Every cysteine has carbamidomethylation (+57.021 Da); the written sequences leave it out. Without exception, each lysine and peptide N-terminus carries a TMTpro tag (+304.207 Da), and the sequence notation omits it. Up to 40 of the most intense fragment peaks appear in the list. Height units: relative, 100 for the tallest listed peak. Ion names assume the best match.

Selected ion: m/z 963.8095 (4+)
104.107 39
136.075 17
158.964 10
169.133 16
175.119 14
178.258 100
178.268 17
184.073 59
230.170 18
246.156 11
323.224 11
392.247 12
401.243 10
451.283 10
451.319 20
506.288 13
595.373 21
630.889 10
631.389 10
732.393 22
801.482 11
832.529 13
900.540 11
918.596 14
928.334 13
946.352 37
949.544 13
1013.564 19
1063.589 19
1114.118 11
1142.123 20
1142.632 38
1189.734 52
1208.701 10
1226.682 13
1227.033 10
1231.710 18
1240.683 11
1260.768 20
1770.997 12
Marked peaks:
- y1 +R, 175.12
- y4 +PQK, 832.53
- y7 +PLF, 1189.73
- y7²⁺, 595.37
- y8 +A, 1260.77
- y8²⁺, 630.89
- b1 +S, 392.25
- b3 +GG, 506.29
- b6 +PVV, 801.48
- b7 +V, 900.54
- b16²⁺, 1013.56
- b19²⁺ +VTG, 1142.12
- y8²⁺ isotope, 631.39
- b19²⁺ isotope, 1142.63
Peptide call: SGGPVVVLVQLEREEEVTGPVIAPLFPQKR, highly likely, 90%
Theoretical neutral mass: 3851.2170 Da
Intensity explained: 33%
Bond coverage: 10 of 29
Source protein: U5 small nuclear ribonucleoprotein 200 kDa helicase (Snrnp200, Q6P4T2)
Protein positions: 2031-2060
Neutral mass: 3851.209 Da
Order not fixed by the main ion series: P4-V6, L8-E16, V17-G19, P20-I22, P24-F26, P27-K29

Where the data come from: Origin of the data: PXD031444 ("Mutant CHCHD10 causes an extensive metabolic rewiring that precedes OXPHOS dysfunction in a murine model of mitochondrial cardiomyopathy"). Species: Mus musculus. Conditions of this sample: material: heart. Protein digestion was performed with trypsin. Instrument used: Orbitrap Fusion Lumos. Fragmentation used: HCD.